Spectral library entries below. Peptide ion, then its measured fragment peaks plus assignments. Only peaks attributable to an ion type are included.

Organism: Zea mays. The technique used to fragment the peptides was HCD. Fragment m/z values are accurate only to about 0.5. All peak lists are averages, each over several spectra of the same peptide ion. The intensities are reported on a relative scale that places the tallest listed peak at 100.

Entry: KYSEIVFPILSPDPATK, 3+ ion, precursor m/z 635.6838
248.23 13 "y2", 398.33 10 "y4-H2O", 416.35 100 "y4", 531.36 7 "y5", 593.48 9 "y11++", 628.45 46 "y6",
692.52 9 "a6", 697.48 4 "y7-H2O", 702.50 5 "b6-H2O", 715.47 54 "y7", 716.47 15 "y7 isotope", 720.51 50 "b6",
721.50 16 "b6 isotope", 810.54 7 "y8-H2O", 828.57 60 "y8", 839.58 10 "a7", 849.55 6 "b7-H2O", 867.57 85 "b7",
868.55 35 "b7 isotope", 941.61 12 "y9", 942.64 5 "y9 isotope", 964.62 3 "b8", 1020.67 2 "y10-H2O", 1038.67 19 "y10",
1077.67 26 "b9", 1078.68 13 "b9 isotope"
Estimated confidence: 99%

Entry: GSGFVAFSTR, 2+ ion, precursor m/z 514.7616
321.08 27 "a4", 346.18 10 "y3-NH3", 510.21 43 "y4", 564.31 5 "y5-NH3", 581.21 100 "y5", 582.19 29 "y5 isotope",
680.28 77 "y6", 681.25 28 "y6 isotope", 827.33 9 "y7", 884.36 15 "y8", 885.36 7 "y8 isotope"
Estimated confidence: 99%

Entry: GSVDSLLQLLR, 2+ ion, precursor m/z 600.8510
145.09 11 "b2", 175.07 38 "y1", 271.10 8 "y2-NH3", 428.19 6 "b5-H2O", 529.29 53 "y4", 530.27 17 "y4 isotope",
642.37 91 "y5", 643.32 32 "y5 isotope", 842.45 66 "y7", 843.42 30 "y7 isotope", 939.50 12 "y8-H2O", 957.51 100 "y8",
958.51 63 "y8 isotope", 1056.55 9 "y9"
Estimated confidence: 99%

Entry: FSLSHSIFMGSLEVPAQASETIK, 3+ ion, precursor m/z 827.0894
361.34 4 "y3", 473.06 23 "y9++", 522.47 3 "y10++", 572.35 4 "b5", 577.43 6 "y5", 588.81 9 "b11-H2O++",
641.43 4 "b6-H2O", 648.49 9 "y6", 649.43 3 "y6 isotope", 659.44 5 "b6", 744.50 3 "a7", 754.51 7 "b7-H2O",
776.55 9 "y7", 777.49 3 "y7 isotope", 847.59 12 "y8", 848.57 4 "y8 isotope", 901.59 3 "b8-H2O", 919.58 12 "b8",
920.60 5 "b8 isotope", 926.62 4 "y9-H2O", 944.65 100 "y9", 945.60 37 "y9 isotope", 1043.68 10 "y10", 1044.65 6 "y10 isotope",
1050.60 9 "b9", 1051.60 3 "b9 isotope", 1107.62 5 "b10", 1172.66 7 "y11", 1173.72 4 "y11 isotope", 1176.63 17 "b11-H2O",
1177.62 9 "b11-H2O isotope", 1194.66 10 "b11", 1195.66 5 "b11 isotope", 1289.72 5 "b12-H2O", 1290.73 3 "b12-H2O isotope", 1436.77 11 "b13",
1437.79 8 "b13 isotope", 1535.85 5 "b14"
Estimated confidence: 99%